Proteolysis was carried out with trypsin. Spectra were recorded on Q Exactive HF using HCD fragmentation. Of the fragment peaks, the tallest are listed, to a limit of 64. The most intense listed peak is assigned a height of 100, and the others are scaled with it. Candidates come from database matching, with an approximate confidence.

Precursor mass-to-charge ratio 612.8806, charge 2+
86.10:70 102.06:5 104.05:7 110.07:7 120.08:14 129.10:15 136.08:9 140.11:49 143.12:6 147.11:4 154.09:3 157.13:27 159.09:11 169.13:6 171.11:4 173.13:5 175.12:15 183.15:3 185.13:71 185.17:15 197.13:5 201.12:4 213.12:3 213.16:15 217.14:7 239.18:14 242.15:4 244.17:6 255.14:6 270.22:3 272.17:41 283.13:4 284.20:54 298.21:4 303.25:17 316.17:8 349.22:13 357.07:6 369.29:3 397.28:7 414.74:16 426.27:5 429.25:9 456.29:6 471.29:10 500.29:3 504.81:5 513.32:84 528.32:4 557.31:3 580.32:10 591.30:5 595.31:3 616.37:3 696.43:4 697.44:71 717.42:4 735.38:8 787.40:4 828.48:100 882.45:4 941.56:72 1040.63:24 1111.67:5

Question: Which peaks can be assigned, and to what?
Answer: 86.10 [L/I immonium], 104.05 [M immonium], 143.12 [int. AV-CO], 157.13 [a2], 171.11 [int. AV], 175.12 [y1], 185.13 [b2], 185.17 [int. VL-CO], 213.16 [int. VL], 242.15 [int. K(prop)G], 255.14 [y2-NH3], 272.17 [y2], 284.20 [b3], 316.17 [int. MK(prop)], 349.22 [y5 2+], 397.28 [b4], 414.74 [y6 2+], 426.27 [int. K(prop)GK(prop)], 429.25 [int. LMK(prop)], 456.29 [y3], 471.29 [y7 2+], 513.32 [y4], 528.32 [b5], 557.31 [int. MK(prop)GK(prop)], 697.44 [y5], 828.48 [y6], 941.56 [y7], 1040.63 [y8], 1111.67 [y9]

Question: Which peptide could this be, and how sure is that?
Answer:
1. LAVLMK(prop)GK(prop)PR - 90%

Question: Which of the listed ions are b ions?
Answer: b2, b3, b4 and b5.

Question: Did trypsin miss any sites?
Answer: Missed sites: 0.